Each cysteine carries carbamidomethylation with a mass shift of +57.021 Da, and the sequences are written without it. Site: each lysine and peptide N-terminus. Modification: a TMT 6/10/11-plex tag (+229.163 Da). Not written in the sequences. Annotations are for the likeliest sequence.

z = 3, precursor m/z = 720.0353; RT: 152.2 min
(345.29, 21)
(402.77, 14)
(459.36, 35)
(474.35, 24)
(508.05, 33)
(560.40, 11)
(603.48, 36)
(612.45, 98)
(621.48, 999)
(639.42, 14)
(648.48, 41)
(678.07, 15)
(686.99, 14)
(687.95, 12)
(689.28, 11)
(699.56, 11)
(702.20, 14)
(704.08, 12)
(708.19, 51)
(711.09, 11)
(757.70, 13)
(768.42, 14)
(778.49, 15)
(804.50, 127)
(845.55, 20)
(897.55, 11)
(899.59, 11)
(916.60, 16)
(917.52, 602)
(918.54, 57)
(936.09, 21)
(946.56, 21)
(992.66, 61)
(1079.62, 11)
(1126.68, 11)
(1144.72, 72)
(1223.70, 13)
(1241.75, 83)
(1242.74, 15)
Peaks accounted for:
  345.29 y3 +GLR
  474.35 y4 +E
  603.48 y5 +E
  946.56 y8 +TEL
  1144.72 y10 +PT
  1241.75 y11 +P
  621.48 y11++
  804.50 b5
  917.52 b6 +L
  459.36 b6++
  508.05 b7++ +P
  936.09 b15++
  992.66 b16++ +L
  612.45 y11-H2O++
  648.48 b10-H2O++
  918.54 b6 M+1
  1242.74 y11 M+1
Proposed sequence: CLGEDLPPTTELEEGLR
Chance of being right: 0.99
Not ruled out: none
Modifications: only the fixed ones | Molecular formula: C89[13C]4H153N22[15N]O33S | Matched intensity: 88% | Protein: Ras GTPase-activating-like protein IQGAP1 (IQGAP1, P46940) | Location: 57-73 | Precursor neutral mass: 2157.084 Da | Peptide ends: one end was not made by the enzyme | Order not fixed by the main ion series: C1-D5, P8-T9, T10-L12

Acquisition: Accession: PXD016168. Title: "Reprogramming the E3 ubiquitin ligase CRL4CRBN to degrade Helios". The sample was prepared from Homo sapiens. Sample conditions: run type: fraction series; strain: Jurkat; material: cells; health: T-cell acute lymphoblastic leukemia cell line; time: 4 hours; tmt channels: vehicle (DMSO) x3, ALV1 1 µM, ALV2 1 µM; fraction: 18. Protein cleavage by trypsin. Instrument = Orbitrap Fusion Lumos; fragmentation = CID. Fragment m/z values are accurate only to about 0.5.